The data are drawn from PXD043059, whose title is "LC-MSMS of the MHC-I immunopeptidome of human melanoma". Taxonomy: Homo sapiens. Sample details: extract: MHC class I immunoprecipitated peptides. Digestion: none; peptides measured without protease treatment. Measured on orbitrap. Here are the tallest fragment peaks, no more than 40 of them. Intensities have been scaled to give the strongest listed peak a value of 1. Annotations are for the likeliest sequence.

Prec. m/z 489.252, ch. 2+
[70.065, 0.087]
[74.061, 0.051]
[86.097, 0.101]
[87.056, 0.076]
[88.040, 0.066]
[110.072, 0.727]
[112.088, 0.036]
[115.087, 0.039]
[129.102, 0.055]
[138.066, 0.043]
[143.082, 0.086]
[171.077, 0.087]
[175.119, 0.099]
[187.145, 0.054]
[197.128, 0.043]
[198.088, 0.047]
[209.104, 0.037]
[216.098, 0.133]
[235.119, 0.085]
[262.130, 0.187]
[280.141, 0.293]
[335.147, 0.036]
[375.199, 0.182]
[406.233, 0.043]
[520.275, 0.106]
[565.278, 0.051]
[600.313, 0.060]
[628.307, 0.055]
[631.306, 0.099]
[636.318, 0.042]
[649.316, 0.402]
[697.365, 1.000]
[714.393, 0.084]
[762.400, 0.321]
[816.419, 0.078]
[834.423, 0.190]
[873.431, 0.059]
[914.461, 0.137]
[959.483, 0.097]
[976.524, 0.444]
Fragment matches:
649.32: y6+
762.40: y7+
216.10: b2+
520.28: y5+
86.10: immonium L/I
631.31: y6-H2O+
87.06: a1+
129.10: y1-H2O+
74.06: immonium T
198.09: b2-H2O+
406.23: y4+
Candidate: NTIENTGTK
How sure: 0.90
Alternative assignments: none close
Mods: none
Source protein: Protein ITPRID2 (ITPRID2, P28290)
Precursor neutral mass: 976.489 Da
Order not fixed by the main ion series: N1-T2, T6-K9